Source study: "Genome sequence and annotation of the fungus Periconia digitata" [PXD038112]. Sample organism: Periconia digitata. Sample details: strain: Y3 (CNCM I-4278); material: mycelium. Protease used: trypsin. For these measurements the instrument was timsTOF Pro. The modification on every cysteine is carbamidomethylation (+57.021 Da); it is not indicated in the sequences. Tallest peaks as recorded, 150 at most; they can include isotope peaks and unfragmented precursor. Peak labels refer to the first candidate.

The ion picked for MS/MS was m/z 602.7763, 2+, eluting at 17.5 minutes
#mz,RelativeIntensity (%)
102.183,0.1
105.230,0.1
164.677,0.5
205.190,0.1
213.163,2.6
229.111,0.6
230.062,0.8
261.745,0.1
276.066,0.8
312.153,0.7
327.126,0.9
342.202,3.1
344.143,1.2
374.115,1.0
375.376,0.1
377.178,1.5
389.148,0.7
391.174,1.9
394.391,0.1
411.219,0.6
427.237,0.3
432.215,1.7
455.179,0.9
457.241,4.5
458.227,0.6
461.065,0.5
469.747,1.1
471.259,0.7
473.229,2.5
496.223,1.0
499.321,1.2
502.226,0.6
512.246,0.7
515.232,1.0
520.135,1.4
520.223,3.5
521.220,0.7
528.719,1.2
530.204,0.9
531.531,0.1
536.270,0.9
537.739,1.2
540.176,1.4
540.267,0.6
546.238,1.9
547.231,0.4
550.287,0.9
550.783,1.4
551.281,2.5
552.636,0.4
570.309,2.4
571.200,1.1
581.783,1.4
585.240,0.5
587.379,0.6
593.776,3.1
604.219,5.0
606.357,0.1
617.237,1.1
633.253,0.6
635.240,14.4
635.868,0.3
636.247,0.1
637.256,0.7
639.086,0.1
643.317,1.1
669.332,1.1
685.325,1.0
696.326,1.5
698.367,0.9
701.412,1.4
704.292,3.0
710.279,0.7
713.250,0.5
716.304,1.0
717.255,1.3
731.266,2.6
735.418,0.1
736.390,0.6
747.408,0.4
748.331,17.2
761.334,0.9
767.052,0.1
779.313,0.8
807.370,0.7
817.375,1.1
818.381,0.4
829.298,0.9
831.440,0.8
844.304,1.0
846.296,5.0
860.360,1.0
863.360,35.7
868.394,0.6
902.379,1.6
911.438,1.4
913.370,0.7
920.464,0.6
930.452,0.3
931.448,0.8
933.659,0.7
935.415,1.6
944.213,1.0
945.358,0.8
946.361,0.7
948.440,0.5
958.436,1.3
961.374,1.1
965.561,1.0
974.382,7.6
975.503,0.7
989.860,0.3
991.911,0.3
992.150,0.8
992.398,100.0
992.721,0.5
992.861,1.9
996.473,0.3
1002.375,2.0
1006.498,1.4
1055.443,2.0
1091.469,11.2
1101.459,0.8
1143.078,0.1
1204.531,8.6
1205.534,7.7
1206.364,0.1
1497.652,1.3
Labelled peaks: 391.174 y3 +EDK | 520.223 y4 +E | 635.240 y5 +D | 748.331 y6 +L | 863.360 y7 +D | 992.398 y8 +E | 1091.469 y9 +V | 546.238 y9(2+) | 213.163 b2 +LV | 342.202 b3 +E | 570.309 b5 +DL | 617.237 y5-18 | 974.382 y8-18 | 593.776 prec-18(2+) | 344.143 int VED | 374.115 int DEE | 636.247 y5 iso1
Match: LVEDLDEEDK
Probability: 99%
Modified residues: none; Precursor mass error: -10.5 ppm; Explained intensity: 63%; Cleavages seen: 7 of 9; Observed mass: 1203.538 Da; Residues the ladder does not order: E8-K10